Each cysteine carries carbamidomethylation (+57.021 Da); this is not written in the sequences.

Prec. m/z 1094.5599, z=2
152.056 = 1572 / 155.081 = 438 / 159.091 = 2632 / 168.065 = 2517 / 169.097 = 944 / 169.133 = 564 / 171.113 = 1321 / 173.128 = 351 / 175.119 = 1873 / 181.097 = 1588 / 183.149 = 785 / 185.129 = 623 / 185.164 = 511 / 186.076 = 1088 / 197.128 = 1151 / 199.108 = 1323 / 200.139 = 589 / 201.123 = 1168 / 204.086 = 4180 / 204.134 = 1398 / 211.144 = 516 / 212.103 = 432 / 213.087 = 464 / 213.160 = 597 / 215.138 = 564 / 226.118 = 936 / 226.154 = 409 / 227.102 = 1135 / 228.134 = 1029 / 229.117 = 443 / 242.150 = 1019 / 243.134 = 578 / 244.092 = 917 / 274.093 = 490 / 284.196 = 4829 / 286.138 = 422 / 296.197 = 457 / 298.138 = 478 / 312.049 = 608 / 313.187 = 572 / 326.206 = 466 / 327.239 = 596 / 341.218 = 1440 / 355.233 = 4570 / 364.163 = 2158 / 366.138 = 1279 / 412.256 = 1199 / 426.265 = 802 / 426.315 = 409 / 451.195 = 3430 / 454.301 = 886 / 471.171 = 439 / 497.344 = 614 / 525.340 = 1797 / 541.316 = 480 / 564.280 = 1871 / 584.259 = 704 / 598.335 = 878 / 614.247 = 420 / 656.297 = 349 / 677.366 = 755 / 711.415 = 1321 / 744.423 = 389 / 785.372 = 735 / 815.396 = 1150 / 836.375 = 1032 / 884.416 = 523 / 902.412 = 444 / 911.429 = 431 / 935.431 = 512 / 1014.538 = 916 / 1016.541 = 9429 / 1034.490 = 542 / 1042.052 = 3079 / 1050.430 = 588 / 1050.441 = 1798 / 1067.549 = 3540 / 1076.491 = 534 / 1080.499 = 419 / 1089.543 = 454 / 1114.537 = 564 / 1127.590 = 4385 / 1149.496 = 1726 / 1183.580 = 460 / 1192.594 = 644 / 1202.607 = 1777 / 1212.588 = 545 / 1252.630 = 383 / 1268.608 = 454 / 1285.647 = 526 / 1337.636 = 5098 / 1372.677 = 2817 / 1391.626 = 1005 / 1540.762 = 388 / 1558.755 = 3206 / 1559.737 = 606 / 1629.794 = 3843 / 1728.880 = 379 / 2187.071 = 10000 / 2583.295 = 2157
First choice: none found

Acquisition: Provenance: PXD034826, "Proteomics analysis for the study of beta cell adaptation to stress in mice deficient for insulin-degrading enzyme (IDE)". This sample is of Mus musculus origin. Sample conditions: strain: NOD; material: pancreatic islets. Proteins were cut into peptides with trypsin. Analysis was carried out on timsTOF. Where isotope peaks gave a fragment's charge, it was converted to its singly charged m/z.